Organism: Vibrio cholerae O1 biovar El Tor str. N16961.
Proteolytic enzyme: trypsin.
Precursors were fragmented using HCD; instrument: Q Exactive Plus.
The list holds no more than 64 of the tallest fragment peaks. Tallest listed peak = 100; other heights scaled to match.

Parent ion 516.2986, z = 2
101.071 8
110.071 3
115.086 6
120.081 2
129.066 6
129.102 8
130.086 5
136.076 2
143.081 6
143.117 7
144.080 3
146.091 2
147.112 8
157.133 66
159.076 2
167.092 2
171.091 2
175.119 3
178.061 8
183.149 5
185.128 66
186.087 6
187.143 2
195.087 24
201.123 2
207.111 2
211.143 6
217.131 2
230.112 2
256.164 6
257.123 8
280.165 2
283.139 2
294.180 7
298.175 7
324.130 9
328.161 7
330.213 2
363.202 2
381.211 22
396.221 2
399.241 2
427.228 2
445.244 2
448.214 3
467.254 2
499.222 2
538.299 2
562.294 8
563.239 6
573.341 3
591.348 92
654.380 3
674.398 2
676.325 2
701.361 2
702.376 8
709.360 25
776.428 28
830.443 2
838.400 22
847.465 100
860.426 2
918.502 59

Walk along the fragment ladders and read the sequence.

Given a precursor m/z of 516.2986 and a charge of 2+, the neutral mass equals 1030.583 Da.

y series (read from the C-terminus; start 19.018, water plus a proton):
y1 147.112: +128.094 = K
y2 294.180: +147.068 = F
y3 381.211: +87.031 = S
y5 591.348: +210.137 = maybe L/I + P; order not shown
y7 776.428: +185.080 = maybe A + N, or G + Q; order not shown
y8 847.465: +71.037 = A
y9 918.502: +71.037 = A
Going from the last y ion to the whole peptide (MH+): 113.09 = L/I

b-ion series, N-terminus onward, starting at 1.007 (a proton):
b2 185.128: +184.121 = maybe A + L/I; order not shown
b3 256.164: +71.036 = A
b 538.299: +282.135 = an unresolved gap

Between the cleavages of b 538.299 and y 591.348, by the precursor mass: 97.05 = P
Between the cleavages of b 538.299 and y 381.211, by the precursor mass: 113.09 = L/I

What the steps support is LAA[185.080 Da]PLSFK; they leave the rest open. L stands for leucine or isoleucine, which have the same mass.

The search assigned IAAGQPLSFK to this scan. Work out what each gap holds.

185.080 = GQ (calculated 185.080)
Peptide mass: 1030.581 Da (calculated).

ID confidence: 99%
Assigned peaks: y8 = 847.465, y5 = 591.348, a2 = 157.133, b2 = 185.128, y9 = 918.502, y7 = 776.428, y3 = 381.211, y1-H2O = 129.102, int(AGQ) = 257.123, y1 = 147.112, Imm-Q = 101.071, y6-NH3 = 702.376, int(PLS) = 298.175, y2 = 294.180, int(AAGQ) = 328.161, b3 = 256.164, int(GQ) = 186.087, int(PL) = 211.143, int(AA-CO) = 115.086, int(AG) = 129.066, int(AA) = 143.081, y1-NH3 = 130.086, int(PL-CO) = 183.149, y5-H2O = 573.341, int(LS) = 201.123, int(PLSF) = 445.244, y3-H2O = 363.202, b6 = 538.299, Imm-F = 120.081, y8-NH3 = 830.443, int(GQPL) = 396.221, int(GQP) = 283.139, int(PLS-H2O) = 280.165